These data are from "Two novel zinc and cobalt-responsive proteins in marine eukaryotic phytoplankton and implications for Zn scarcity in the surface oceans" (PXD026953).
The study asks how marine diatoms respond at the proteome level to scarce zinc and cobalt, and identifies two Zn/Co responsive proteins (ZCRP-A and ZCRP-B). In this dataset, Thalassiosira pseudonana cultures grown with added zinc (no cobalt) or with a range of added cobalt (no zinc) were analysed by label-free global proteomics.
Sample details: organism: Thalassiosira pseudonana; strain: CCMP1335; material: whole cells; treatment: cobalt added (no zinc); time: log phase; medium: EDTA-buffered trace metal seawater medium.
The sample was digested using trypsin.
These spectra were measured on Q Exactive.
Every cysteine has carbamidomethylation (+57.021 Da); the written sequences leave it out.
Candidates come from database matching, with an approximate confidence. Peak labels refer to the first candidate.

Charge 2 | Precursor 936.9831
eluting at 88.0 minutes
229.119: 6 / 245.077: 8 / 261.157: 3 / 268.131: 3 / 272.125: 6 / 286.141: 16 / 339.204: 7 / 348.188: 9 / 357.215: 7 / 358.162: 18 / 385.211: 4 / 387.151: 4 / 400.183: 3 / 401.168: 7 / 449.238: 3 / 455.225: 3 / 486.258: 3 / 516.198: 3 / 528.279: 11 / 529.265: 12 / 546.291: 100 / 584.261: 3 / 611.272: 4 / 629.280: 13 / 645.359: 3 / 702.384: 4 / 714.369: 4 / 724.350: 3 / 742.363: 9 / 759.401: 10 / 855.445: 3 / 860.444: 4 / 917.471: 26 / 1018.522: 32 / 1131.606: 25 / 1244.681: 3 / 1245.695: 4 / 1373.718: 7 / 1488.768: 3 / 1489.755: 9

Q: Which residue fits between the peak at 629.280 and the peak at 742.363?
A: The separation is 113.083, consistent with leucine or isoleucine (L/I) at residue mass 113.084.

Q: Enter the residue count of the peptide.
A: Residue count: 19.

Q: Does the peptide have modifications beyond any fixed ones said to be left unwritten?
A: None to report.

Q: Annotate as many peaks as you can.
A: 546.29 (y5), 1018.52 (y11), 917.47 (y10), 1131.61 (y12), 358.16 (int(DEL)), 286.14 (b3), 629.28 (b6), 529.27 (y5-NH3), 528.28 (y5-H2O), 759.40 (y8), 742.36 (b7), 348.19 (y3), 245.08 (int(DE)), 401.17 (int(GVDE)), 357.22 (a4), 1373.72 (y14), 272.13 (int(DGV)), 229.12 (b2), 714.37 (a7), 860.44 (y9), 611.27 (b6-H2O), 385.21 (b4), 387.15 (int(DGVD)), 702.38 (y7), 261.16 (y2), 1488.77 (y15), 855.45 (b8), 645.36 (y6), 400.18 (int(PTSN)), 1244.68 (y13), 449.24 (y4), 724.35 (b7-H2O), 268.13 (b3-H2O)

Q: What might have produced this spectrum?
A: LDGVDELLTGTGGVPTSNK
Est. probability: 99%